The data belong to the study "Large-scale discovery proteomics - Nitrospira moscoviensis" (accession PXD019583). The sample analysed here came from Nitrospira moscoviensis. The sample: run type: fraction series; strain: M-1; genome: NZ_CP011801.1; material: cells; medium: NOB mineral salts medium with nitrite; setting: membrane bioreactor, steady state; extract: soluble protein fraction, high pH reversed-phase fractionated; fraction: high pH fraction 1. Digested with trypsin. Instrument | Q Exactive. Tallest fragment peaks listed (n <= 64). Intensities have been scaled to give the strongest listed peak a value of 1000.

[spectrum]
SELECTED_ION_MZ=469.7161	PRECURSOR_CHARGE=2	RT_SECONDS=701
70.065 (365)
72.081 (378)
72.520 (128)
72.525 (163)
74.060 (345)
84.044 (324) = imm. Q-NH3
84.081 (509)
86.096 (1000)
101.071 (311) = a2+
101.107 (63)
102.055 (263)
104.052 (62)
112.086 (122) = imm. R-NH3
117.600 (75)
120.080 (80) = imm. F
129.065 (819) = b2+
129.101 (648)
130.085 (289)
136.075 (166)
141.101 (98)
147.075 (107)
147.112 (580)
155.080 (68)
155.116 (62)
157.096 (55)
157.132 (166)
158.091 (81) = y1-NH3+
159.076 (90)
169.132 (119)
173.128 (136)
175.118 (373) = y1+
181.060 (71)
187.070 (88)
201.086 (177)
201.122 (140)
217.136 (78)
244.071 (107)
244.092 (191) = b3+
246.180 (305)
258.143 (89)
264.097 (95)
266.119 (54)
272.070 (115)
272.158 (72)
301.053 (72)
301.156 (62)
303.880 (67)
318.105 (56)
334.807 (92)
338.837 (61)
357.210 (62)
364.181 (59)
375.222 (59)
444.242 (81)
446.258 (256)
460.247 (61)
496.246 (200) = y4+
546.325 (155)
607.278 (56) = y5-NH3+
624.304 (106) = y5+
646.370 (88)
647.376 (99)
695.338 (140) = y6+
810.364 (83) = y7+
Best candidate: GADAQSSFR - 0.99
Chemical formula: C38H59N13O15; Calculated monoisotopic mass: 937.4254 Da; Error: -8.2 ppm; Intensity explained: 25%; Bonds covered: 5 of 8; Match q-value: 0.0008; Species: Nitrospira moscoviensis; Neutral mass: 937.418 Da; Order not fixed by the main ion series: G1-A2, S6-F8